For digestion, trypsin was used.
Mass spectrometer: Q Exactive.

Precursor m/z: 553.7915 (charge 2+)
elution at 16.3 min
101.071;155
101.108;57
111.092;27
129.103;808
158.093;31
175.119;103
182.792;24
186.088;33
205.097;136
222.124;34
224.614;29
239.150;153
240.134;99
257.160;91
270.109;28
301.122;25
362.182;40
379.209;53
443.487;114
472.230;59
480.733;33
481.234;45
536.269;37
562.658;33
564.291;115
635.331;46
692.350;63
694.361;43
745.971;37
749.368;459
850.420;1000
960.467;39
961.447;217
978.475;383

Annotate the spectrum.
y1+ 175.12
y3+ 379.21
y5+ 564.29
y6+ 635.33
y7+ 692.35
y8+ 749.37
y9+ 850.42
y10+ 978.48
b2+ 257.16
y1-NH3+ 158.09
y3-NH3+ 362.18
y10-H2O+ 960.47
y10-NH3+ 961.45
y10-H2O++ 480.73
y10-NH3++ 481.23
b2-H2O+ 239.15
b2-NH3+ 240.13
a1+ 101.11
int GQ 186.09
int FG 205.10
imm. Q 101.07

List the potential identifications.
1) KQTGGAGQFGR | almost certain, 99%

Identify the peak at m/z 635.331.
The ion y6+ accounts for m/z 635.331: the last 6 residues (AGQFGR), charge 1+.

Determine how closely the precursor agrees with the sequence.
m/z calculated: 553.7887. Resulting error: +5.0 ppm.

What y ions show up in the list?
y1, y3, y5, y6, y7, y8, y9 and y10.

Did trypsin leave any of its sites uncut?
1 missed: after K1.